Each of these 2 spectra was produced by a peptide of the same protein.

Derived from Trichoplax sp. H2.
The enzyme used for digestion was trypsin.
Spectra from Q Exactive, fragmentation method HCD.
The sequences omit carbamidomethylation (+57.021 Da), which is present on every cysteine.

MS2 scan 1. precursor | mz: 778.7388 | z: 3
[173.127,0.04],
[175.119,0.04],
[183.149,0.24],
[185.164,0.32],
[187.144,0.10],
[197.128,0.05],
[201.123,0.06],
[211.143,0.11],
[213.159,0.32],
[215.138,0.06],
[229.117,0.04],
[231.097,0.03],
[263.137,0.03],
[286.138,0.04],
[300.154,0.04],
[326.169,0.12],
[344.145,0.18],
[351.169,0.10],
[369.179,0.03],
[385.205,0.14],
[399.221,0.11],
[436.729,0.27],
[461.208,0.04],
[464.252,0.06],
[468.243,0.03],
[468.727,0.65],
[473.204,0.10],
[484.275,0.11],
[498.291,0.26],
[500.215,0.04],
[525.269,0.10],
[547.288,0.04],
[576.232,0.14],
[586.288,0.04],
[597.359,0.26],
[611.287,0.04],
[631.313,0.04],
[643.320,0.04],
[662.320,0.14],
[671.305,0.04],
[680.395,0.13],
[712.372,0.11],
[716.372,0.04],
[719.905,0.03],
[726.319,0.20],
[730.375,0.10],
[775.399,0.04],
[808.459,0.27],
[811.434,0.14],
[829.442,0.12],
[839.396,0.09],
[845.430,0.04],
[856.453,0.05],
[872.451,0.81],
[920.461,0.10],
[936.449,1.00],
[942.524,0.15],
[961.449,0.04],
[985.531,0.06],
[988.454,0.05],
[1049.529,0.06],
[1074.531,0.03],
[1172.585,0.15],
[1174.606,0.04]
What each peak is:
y3+ 351.169
y4+ 464.252
y5+ 611.287
y6+ 726.319
y7+ 839.396
y8+ 936.449
y8++ 468.727
y9+ 1049.529
y9++ 525.269
b2+ 213.159
b5+ 498.291
b6+ 597.359
b8+ 829.442
b9+ 942.524
b11+ 1172.585
y5-CH4SO+ 547.288
y7-CH4SO+ 775.399
y8-CH4SO+ 872.451
y8-CH4SO++ 436.729
y9-CH4SO+ 985.531
b7-H2O+ 680.395
b8-H2O+ 811.434
a2+ 185.164
internal-VT-CO 173.127
internal-LP-CO 183.149
internal-VT 201.123
internal-LP 211.143
internal-LD 229.117
internal-VDA 286.138
internal-PLD 326.169
internal-LDD 344.145
internal-VVDA 385.205
internal-TMLD 461.208
internal-PLDM[Oxidation] 473.204
internal-PLDM[Oxidation]I 586.288
Match: IVVDAVTMLDDLLPLDM[Oxidation]IGM[Oxidation]K
Confidence in the match: 99%

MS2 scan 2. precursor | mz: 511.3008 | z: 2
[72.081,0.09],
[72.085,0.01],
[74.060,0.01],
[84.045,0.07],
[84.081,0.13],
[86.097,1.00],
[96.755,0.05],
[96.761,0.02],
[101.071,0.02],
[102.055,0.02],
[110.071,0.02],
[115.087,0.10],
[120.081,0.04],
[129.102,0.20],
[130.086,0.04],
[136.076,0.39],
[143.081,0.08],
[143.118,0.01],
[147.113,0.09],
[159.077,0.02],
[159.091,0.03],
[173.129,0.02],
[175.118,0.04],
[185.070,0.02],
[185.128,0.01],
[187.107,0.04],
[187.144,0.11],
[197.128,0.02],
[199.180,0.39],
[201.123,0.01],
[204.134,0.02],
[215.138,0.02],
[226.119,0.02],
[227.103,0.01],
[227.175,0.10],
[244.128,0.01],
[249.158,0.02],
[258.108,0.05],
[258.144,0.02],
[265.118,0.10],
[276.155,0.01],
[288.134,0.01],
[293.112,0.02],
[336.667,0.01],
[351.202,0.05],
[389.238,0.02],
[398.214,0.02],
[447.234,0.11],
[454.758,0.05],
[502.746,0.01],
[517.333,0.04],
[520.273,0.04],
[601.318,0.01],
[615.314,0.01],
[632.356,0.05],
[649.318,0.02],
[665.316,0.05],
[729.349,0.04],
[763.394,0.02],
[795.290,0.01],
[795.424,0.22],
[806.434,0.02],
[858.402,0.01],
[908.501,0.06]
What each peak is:
y1+ 147.113
y2+ 276.155
y3+ 389.238
y4+ 517.333
y5+ 632.356
y6+ 795.424
y6++ 398.214
y7+ 908.501
y7++ 454.758
b2+ 227.175
y1-H2O+ 129.102
y1-NH3+ 130.086
y2-H2O+ 258.144
a2+ 199.180
internal-DK 244.128
internal-LYDK 520.273
immonium E-H2O 84.045
immonium K-NH3 84.081
immonium L/I 86.097
immonium E 102.055
immonium Y 136.076
Match: ILYDKLEK
Confidence in the match: 99%

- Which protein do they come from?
  T-complex protein 1 subunit eta (TRIADDRAFT_51102, B3SBX6, Trichoplax adhaerens).

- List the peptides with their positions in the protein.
  IVVDAVTMLDDLLPLDMIGMK (182-202), ILYDKLEK (277-284).

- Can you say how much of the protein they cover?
  29 out of 555 residues (5%).